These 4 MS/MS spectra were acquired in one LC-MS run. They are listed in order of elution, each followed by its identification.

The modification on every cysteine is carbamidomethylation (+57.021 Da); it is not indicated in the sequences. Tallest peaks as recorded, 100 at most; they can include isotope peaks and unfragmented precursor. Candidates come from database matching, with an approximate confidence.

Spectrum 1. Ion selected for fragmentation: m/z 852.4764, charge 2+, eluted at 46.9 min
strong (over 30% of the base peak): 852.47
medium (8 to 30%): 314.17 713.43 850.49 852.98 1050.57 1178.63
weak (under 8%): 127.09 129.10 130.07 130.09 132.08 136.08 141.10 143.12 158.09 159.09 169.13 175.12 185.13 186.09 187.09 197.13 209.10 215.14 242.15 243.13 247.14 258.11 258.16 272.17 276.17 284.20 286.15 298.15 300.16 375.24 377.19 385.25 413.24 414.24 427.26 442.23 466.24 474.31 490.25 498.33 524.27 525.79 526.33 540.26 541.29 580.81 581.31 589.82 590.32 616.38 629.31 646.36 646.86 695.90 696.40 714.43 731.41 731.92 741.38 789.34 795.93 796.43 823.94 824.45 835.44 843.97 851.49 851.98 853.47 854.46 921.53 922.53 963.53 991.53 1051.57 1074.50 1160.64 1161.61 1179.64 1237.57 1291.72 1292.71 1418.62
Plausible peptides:
1. LEAVLQEAHPAAVVTR, 0.99
Peak assignments:
  852.47 precursor^2+
  713.43 y7
  314.17 b3
  852.98 precursor^2+ 13C
  850.49 y8
  1050.57 y10
  1178.63 y11
  243.13 b2
  921.53 y9
  1291.72 y12
  413.24 b4
  175.12 y1
  853.47 precursor^2+ 13C2
  714.43 y7 13C
  385.25 a4
  1292.71 y12 13C
  991.53 b9
  646.36 y12^2+
  731.41 y14^2+
  922.53 y9 13C
  843.97 precursor-17^2+
  215.14 a2
  696.40 y7-17
  695.90 y13^2+
  851.49 y8 13C
  1179.64 y11 13C
  1051.57 y10 13C
  854.46 b8
  1161.61 y11-17
  242.15 internal LQ
  300.16 internal EAV
  963.53 a9
  526.33 b5
  375.24 y3
  158.09 y1-17
  209.10 internal AH
  474.31 y4
  646.86 y12^2+ 13C
  589.82 y11^2+
  276.17 y2
  258.11 internal QE
  284.20 internal AVL
  414.24 b4 13C
  616.38 y6
  795.93 y15^2+
  442.23 internal LQEA
  498.33 a5
  581.31 y11-17^2+
  731.92 y14^2+ 13C
  796.43 y15^2+ 13C
  377.19 internal AHPA
  580.81 y11-18^2+
  590.32 y11^2+ 13C
  525.79 y10^2+

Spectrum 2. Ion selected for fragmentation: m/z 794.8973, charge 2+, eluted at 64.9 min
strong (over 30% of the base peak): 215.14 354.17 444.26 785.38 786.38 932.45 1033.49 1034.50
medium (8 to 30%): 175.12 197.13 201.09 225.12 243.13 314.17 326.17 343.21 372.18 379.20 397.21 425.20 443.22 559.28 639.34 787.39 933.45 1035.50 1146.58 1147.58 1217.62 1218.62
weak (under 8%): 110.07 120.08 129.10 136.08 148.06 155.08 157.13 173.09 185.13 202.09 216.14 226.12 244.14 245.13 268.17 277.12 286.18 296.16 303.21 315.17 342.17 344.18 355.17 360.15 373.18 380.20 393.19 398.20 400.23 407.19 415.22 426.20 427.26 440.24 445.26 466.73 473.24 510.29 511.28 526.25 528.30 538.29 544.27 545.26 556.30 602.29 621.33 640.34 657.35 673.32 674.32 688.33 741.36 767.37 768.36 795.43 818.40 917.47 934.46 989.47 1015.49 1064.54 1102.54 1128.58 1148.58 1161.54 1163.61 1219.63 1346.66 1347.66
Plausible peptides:
1. ELEALTFPEDTPAR, 0.99
Peak assignments:
  785.38 y7
  1033.49 y9
  932.45 y8
  1034.50 y9 13C
  786.38 y7 13C
  444.26 y4
  215.14 a2
  354.17 b3-18
  243.13 b2
  225.12 b2-18
  201.09 internal EA
  1146.58 y10
  933.45 y8 13C
  425.20 b4-18
  372.18 b3
  314.17 internal LEA
  443.22 b4
  1217.62 y11
  1147.58 y10 13C
  343.21 y3
  175.12 y1
  1218.62 y11 13C
  787.39 y7 13C2
  1035.50 y9 13C2
  639.34 b6-18
  559.28 y5
  1346.66 y12
  445.26 y4 13C
  268.17 internal ALT-18
  120.08 imm(F)
  934.46 y8 13C2
  528.30 a5
  1347.66 y12 13C
  415.22 a4
  393.19 y7^2+
  355.17 b3-18 13C
  556.30 b5
  185.13 internal AL
  286.18 internal ALT
  768.36 y7-17
  216.14 a2 13C
  244.14 b2 13C
  296.16 internal LEA-18
  426.20 b4-18 13C
  657.35 b6
  1148.58 y10 13C2
  157.13 internal AL-28
  538.29 b5-18
  315.17 internal LEA 13C
  373.18 b3 13C
  688.33 y6
  173.09 internal EA-28
  1128.58 y10-18
  640.34 b6-18 13C
  245.13 internal FP
  466.73 y8^2+
  1015.49 y9-18
  767.37 y7-18
  1219.63 y11 13C2
  344.18 a3
  202.09 internal EA 13C

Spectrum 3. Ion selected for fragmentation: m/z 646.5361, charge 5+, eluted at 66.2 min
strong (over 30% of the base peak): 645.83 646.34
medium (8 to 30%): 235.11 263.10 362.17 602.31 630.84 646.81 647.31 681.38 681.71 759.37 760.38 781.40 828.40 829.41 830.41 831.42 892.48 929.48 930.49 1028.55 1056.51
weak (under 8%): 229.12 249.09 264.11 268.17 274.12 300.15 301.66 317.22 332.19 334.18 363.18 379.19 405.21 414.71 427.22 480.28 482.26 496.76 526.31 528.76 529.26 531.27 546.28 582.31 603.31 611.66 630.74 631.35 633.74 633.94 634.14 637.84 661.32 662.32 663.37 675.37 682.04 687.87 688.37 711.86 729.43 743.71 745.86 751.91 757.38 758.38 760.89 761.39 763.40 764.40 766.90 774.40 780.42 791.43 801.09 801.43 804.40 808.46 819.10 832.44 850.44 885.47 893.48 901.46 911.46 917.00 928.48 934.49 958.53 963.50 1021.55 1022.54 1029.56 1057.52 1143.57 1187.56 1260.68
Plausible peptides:
1. M[Oxidation]ENRPLALDMPLSELKNPSIATQHTLHR, 0.99
Peak assignments:
  681.71 y18^3+ 13C
  681.38 y18^3+
  828.40 b7
  630.84 y11^2+
  892.48 y7
  1056.51 b9
  528.76 b9^2+
  963.50 y8
  687.87 y12^2+
  529.26 b9^2+ 13C
  633.94 precursor-64^5+ 13C
  663.37 y5
  274.12 b4^2+
  249.09 a2
  774.40 y6-17
  682.04 y18^3+ 13C2
  633.74 precursor-64^5+
  526.31 y4
  893.48 y7 13C
  791.43 y6
  763.40 y20^3+
  634.14 precursor-64^5+ 13C2
  482.26 y8^2+
  1187.56 b10
  757.38 b6
  414.71 b7^2+
  1260.68 y11
  300.15 internal ALD
  751.91 y13^2+
  808.46 y14^2+
  379.19 b6^2+
  688.37 y12^2+ 13C
  801.43 y21^3+ 13C
  631.35 y11^2+ 13C
  1021.55 y18^2+
  582.31 y10^2+
  332.19 y5^2+
  427.22 internal PLSE
  764.40 b7-64
  801.09 y21^3+
Another precursor seems to contribute: FDVVAYDYGLK/2 at m/z 645.32, with b2 263.10, y3 317.22, b3 362.17, y4 480.28, y6 758.38, y7 829.41, y8 928.48

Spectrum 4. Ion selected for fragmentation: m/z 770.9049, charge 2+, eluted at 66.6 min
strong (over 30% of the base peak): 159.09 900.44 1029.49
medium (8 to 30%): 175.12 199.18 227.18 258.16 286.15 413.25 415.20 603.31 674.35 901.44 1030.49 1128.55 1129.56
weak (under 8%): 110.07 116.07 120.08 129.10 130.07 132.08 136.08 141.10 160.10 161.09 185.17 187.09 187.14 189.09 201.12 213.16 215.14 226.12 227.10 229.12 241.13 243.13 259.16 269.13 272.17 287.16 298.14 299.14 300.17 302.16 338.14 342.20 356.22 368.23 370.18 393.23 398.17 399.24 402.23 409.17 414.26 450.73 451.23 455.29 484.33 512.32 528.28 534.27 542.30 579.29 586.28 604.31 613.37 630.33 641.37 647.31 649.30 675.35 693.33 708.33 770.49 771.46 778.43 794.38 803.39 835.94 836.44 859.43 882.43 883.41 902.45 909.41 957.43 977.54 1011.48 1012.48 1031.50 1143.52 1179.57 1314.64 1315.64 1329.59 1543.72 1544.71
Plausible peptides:
1. LLWVEPEAPTTER, 0.99
Peak assignments:
  900.44 y8
  159.09 imm(W)
  1029.49 y9
  901.44 y8 13C
  1128.55 y10
  413.25 b3
  674.35 y6
  199.18 a2
  227.18 b2
  286.15 y2-18
  603.31 y5
  1030.49 y9 13C
  415.20 internal WVE
  175.12 y1
  1129.56 y10 13C
  1314.64 y11
  300.17 internal LW
  450.73 y8^2+
  1011.48 y9-18
  512.32 b4
  160.10 imm(W) 13C
  528.28 internal LWVE
  399.24 internal LWV
  414.26 b3 13C
  1315.64 y11 13C
  484.33 a4
  641.37 b5
  1012.48 y9-18 13C
  675.35 y6 13C
  272.17 internal LW-28
  803.39 y7
  229.12 internal VE
  227.10 internal EP
  604.31 y5 13C
  451.23 y8^2+ 13C
  613.37 a5
  883.41 y8-17
  201.12 internal VE-28
  586.28 y5-17
  902.45 y8 13C2
  298.14 internal PEA
  649.30 y11-17^2+
  1031.50 y9 13C2
  287.16 y2-18 13C
  882.43 y8-18

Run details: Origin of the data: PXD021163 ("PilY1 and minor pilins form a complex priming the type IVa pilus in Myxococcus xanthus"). The specimen is from Myxococcus xanthus DK 1622. Recorded for this sample: strain: DK1622 derivative. Protease for the digest: trypsin. Measured on Q Exactive.